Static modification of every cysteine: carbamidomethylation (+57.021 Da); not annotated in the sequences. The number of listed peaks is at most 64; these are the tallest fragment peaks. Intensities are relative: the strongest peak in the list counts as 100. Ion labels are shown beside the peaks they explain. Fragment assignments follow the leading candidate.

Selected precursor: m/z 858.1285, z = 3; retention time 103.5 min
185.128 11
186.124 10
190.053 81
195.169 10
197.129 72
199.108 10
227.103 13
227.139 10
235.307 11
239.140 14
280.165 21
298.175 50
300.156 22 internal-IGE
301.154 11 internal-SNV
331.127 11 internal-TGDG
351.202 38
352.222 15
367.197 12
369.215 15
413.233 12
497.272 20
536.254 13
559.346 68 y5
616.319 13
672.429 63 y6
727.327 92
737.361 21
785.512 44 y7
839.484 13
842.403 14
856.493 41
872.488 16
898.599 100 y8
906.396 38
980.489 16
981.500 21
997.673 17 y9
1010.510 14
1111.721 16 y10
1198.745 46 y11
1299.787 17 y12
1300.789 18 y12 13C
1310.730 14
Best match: VATVQDDITGDGTTSNVLIIGELLK
Est. probability: 90%
Other possibilities: none found
Modified residues: none
Formula: C111H190N28O41
Monoisotopic mass: 2571.3643 Da
Bond coverage: 8 of 24
Organism: Mus musculus
Residues the ladder does not order: V1-T13, G21-K25

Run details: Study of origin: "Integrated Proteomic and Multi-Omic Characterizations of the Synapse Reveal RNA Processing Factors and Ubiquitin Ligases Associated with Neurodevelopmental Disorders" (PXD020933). Species listed for the study: Homo sapiens and Mus musculus. PSD fractionation (sucrose/Triton/deoxycholate) or antibody immunoprecipitation from cortex lysate; SDS-PAGE, gel slices trypsin-digested, peptides extracted, stage-tip desalting; nanoLC (EASY-nLC1200) on Q Exactive Plus Orbitrap. Sample details: strain: hiPSC-derived induced neurons; material: induced neurons; time: 3 weeks; extract: postsynaptic density fraction. Proteins were digested with trypsin. Which fragmentation method? HCD.